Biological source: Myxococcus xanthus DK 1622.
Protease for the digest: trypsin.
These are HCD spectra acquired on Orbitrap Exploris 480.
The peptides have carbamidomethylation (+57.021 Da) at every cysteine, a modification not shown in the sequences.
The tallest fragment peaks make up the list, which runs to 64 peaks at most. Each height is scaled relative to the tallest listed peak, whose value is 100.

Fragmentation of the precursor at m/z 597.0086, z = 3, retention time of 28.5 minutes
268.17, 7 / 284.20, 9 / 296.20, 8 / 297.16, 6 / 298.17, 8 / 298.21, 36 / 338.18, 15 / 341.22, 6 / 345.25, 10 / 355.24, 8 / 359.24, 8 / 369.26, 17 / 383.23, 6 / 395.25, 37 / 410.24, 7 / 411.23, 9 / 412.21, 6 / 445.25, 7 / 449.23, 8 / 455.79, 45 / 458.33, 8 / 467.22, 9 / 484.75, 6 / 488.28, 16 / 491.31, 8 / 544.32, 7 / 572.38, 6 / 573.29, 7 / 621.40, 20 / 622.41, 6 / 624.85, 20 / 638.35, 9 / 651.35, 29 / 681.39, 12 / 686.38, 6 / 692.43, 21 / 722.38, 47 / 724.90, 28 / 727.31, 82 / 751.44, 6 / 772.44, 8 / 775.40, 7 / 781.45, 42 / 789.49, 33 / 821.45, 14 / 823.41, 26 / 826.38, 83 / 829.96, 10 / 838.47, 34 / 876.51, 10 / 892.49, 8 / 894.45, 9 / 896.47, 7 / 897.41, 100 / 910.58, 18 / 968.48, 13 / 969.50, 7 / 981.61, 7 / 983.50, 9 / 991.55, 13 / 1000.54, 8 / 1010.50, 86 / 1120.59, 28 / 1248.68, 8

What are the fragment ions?
345.25: y3 +VVK
458.33: y4 +L
621.40: y5 +Y
692.43: y6 +A
789.49: y7 +P
395.25: y7 2+
876.51: y8 +S
991.55: y9 +D
1120.59: y10 +E
1248.68: y11 +K
624.85: y11 2+
681.39: y12 2+ +L
724.90: y13 2+ +S
781.45: y14 2+ +L
838.47: y15 2+ +N
341.22: b3 +LNL
1000.54: b9
772.44: y14-H2O 2+
829.96: y15-NH3 2+
410.24: b4-H2O
411.23: b4-NH3
896.47: b8-NH3
983.50: b9-NH3
445.25: internal PAYL
544.32: internal PAYLV

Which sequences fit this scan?
LNLSLKEDSPAYLVVK - 0.99
Another precursor seems to contribute: AILAVMEEYR, 2+, precursor 597.81. Ions: b3 298.21, y2 338.18, y5 727.31, y6 826.38, y7 897.41, y8 1010.50